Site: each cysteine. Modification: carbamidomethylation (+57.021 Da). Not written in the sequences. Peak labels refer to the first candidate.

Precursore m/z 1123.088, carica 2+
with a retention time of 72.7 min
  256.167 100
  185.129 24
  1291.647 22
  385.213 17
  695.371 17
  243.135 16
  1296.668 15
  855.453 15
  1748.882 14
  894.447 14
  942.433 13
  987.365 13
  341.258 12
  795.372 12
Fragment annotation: 1291.647: y13; 185.129: b2 +IA; 256.167: b3 +A; 855.453: b10; 1748.882: b20; 695.371: b8-H2O; 243.135: int(LE)
Match: IAALEGGTAAVATASGHAAQFLAF (prob. 0.60)
Observed mass: 2244.161 Da

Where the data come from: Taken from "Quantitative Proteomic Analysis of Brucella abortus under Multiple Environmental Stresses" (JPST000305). Sample: Brucella abortus. Brucella abortus was exposed for 3 h to seven single stresses (serum, nutrient starvation, acid/heat/salt/osmotic, peroxide/nitric oxide, oxygen deficiency, iron limitation, polymyxin B) and a combined multi-stress, then compared with a control grown in tryptic soy broth. Label-free proteomics quantified the proteome changes, with two biological and two technical replicates per condition. Sample details: strain: 104-M; material: cells. Proteolysis was carried out with trypsin. Acquisition was done on Q Exactive.